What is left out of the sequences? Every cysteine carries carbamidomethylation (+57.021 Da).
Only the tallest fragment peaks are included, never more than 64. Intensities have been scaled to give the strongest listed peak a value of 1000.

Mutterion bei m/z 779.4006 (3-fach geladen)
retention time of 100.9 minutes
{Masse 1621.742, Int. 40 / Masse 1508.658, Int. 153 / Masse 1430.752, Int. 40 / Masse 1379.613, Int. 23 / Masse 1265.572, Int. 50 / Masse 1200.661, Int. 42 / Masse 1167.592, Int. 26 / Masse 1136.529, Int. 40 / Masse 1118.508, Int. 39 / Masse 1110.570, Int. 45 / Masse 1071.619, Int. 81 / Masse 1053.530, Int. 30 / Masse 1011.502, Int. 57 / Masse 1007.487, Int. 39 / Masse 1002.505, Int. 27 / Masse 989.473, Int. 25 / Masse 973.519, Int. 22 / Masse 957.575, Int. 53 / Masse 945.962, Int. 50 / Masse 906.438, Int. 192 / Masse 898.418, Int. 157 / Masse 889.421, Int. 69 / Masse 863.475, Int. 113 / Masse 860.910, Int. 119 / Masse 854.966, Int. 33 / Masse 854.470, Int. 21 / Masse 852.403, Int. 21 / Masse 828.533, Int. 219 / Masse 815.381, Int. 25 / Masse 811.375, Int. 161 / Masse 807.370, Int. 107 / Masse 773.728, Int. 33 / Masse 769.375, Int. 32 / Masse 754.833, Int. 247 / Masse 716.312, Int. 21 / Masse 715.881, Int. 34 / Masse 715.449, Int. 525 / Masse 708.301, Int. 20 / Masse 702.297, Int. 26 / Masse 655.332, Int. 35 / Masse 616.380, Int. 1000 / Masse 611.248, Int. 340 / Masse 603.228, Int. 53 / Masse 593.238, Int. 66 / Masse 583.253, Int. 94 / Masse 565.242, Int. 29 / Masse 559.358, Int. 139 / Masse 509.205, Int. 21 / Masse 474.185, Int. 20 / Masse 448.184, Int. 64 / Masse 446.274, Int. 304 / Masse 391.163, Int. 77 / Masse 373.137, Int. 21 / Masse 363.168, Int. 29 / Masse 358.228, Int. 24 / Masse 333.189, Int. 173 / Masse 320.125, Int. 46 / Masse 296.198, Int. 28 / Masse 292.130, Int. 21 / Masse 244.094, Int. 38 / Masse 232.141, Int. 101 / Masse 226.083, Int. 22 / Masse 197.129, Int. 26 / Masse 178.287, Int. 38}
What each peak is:
PV internal	197.13
EN-H2O internal	226.08
y2	232.14
EN internal	244.09
a3	292.13
PVV internal	296.20
b3	320.13
y3	333.19
y7++	358.23
a4	363.17
EEN internal	373.14
b4	391.16
y4	446.27
b5	448.18
TEEN internal	474.19
y5	559.36
a6	583.25
b6-H2O	593.24
b6	611.25
y6	616.38
PVVTEE internal	655.33
b7	708.30
y7	715.45
y13++	715.88
precursor-NH3+++	773.73
b8	807.37
y8	828.53
y16-H2O++	854.47
y16-NH3++	854.97
y16++	863.48
b9	906.44
y9	957.58
y18++	973.52
b10-H2O	989.47
b10	1007.49
y10	1071.62
b11	1136.53
y11	1200.66
b12	1265.57
b13	1379.61
y13	1430.75
b14	1508.66
b15	1621.74
Assignment: N(deam)GFAGYPVVTEENELVGIITGR (0.99)
Protein match: Inosine-5'-monophosphate dehydrogenase (guaB, P0ADG8) | Position in protein: 116-137 | Precursor neutral mass: 2335.180 Da | Order not fixed by the main ion series: N1-F3, G21-R22

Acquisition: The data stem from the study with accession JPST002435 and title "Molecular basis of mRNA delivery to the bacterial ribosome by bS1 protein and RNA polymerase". The sample comes from Escherichia coli. Proteolytic enzyme: trypsin. Spectra were acquired by HCD fragmentation; the instrument was Orbitrap Fusion Lumos.